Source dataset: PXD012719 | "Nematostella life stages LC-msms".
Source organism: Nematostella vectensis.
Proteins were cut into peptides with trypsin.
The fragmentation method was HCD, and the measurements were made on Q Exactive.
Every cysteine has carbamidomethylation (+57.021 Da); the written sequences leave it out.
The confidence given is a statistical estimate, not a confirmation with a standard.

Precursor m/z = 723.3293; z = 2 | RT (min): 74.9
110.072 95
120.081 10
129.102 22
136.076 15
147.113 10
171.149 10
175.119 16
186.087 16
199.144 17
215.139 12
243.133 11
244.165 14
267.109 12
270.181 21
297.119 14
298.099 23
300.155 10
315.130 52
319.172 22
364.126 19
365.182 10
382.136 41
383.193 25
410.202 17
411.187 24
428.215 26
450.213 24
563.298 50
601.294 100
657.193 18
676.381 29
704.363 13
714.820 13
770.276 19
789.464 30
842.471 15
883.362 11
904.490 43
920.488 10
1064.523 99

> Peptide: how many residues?
12 residues.

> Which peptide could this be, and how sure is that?
DEHCDLILMGSR [99%]

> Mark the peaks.
110.072 immonium H
175.119 y1
267.109 int. EH
298.099 int. HC
319.172 y3
364.126 b3-H2O
382.136 b3
450.213 y4
563.298 y5
601.294 y10(2+)
657.193 b5
676.381 y6
714.820 p-NH3(2+)
770.276 b6
789.464 y7
883.362 b7
904.490 y8
1064.523 y9

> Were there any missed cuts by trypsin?
None.